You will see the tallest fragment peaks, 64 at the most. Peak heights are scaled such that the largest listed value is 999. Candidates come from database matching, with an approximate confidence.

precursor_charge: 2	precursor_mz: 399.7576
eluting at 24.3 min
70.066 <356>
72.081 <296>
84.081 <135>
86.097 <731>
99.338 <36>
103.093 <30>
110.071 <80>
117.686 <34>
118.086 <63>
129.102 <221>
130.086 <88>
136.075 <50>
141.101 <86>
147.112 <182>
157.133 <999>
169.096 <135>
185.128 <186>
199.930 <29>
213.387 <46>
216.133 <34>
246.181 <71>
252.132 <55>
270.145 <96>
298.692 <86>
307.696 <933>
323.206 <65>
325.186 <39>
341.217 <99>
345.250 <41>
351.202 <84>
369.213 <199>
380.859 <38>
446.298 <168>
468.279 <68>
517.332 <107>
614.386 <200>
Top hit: AIPATVVK - very strong
Chemical formula: C37H67N9O10
Error: -0.6 ppm
Share of listed intensity explained: 88%
Bond coverage: 6 of 7
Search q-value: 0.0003
Order not fixed by the main ion series: A1-I2
Annotation: imm(P) (70.066), imm(V) (72.081), imm(K-NH3) (84.081), imm(L/I) (86.097), y1-H2O (129.102), y1-NH3 (130.086), int(PA-CO) (141.101), y1 (147.112), a2 (157.133), int(PA) (169.096), b2 (185.128), y2 (246.181), int(PAT-H2O) (252.132), int(PAT) (270.145), y6-H2O++ (298.692), y6++ (307.696), y3 (345.250), int(PATV) (369.213), y4 (446.298), int(PATVV) (468.279), y5 (517.332), y6 (614.386)

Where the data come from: The material is from Maribacter sp. MAR_2009_72. The study asks how particle-associated Maribacter strains degrade laminarin without a canonical polysaccharide utilization locus. Maribacter sp. MAR_2009_72 was grown on limiting casamino acids alone or with added laminarin, glucose or galactose, in triplicate cultures, and whole-cell proteomes were compared. Experimental condition: strain: MAR_2009_72 (DSM 29384); material: cells; medium: HaHa_100V with 0.3 g/L casamino acids; treatment: galactose; dose: 2 g/L; time: harvest at OD600 0.25. Digestion protease: trypsin. The instrument in this experiment was Q Exactive HF; ions were fragmented by HCD.